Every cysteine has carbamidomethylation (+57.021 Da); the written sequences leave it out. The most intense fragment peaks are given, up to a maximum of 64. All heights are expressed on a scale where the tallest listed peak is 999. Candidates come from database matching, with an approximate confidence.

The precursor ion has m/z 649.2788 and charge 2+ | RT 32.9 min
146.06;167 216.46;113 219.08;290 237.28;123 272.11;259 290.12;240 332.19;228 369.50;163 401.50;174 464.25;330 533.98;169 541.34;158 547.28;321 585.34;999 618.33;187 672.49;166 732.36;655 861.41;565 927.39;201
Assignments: 332.19 is y3, 547.28 is y5, 732.36 is y7, 861.41 is y8, 219.08 is b2, 290.12 is b3, 272.11 is b3-H2O
Potential peptides:
1) MSAM(ox)ENATNNAK [99%]
Mods: oxidation on M4 | Calculated monoisotopic mass: 1296.5438 Da | From protein: ATP synthase gamma chain (atpG, Q6MGM6) | Position in protein: 250-261 | Protein's organism: Bdellovibrio bacteriovorus | Measured neutral mass: 1296.543 Da | Order not fixed by the main ion series: M1-S2, N6-A7, T8-N9, N10-K12

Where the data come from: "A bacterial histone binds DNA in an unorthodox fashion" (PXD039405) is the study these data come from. Conditions of this sample: organism: Bdellovibrio bacteriovorus; material: cells; extract: whole cell extract; method: Q Exactive, HCD, 120 min gradient. The digest was prepared with trypsin. For these spectra the fragmentation method was HCD.